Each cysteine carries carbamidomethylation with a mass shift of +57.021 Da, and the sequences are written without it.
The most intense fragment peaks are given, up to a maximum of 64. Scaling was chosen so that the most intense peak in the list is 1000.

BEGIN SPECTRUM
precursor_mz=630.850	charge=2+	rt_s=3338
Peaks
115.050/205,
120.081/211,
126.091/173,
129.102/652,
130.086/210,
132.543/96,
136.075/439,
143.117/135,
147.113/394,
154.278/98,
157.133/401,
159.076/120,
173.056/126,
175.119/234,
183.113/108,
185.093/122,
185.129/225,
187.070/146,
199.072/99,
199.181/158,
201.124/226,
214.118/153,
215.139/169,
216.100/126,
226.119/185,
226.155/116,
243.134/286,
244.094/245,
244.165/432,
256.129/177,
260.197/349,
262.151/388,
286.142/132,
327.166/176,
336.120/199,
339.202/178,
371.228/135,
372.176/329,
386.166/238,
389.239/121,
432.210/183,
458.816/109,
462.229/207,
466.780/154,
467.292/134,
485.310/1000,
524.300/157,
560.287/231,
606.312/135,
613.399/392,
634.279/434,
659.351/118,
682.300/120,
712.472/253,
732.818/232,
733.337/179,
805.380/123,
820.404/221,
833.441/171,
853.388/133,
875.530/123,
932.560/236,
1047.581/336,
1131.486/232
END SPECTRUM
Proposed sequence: (carb)-AVDGYVKPQIK
Posterior probability: 90%
Monoisotopic mass: 1259.6874 Da; Backbone bonds with an ion: 9 of 10; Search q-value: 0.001; Measured neutral mass: 1259.685 Da; Order not shown by the fragments: P8-Q9
Fragment assignments: {"147.113": "y1 +K", "260.197": "y2 +I", "485.310": "y4 +PQ", "613.399": "y5 +K", "712.472": "y6 +V", "875.530": "y7 +Y", "932.560": "y8 +G", "466.780": "y8++", "1047.581": "y9 +D", "524.300": "y9++", "115.050": "b1 +(carb)-A", "214.118": "b2 +V", "386.166": "b4 +DG", "129.102": "y1-H2O", "130.086": "y1-NH3", "371.228": "y3-NH3", "336.120": "internal DGY", "339.202": "internal PQI", "136.075": "imm Y"}

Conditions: The sample was prepared from Homo sapiens. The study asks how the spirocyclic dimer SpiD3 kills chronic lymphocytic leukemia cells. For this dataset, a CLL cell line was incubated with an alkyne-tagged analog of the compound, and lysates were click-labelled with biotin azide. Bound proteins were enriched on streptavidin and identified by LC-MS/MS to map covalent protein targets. Conditions of this sample: strain: OSU-CLL; material: cells; treatment: alkyne-tagged analog 19; time: 2 h; extract: click-chemistry biotin azide streptavidin pull-down, tryptic digest. enzyme=trypsin. The instrument in this experiment was Orbitrap Fusion Lumos; ions were fragmented by HCD.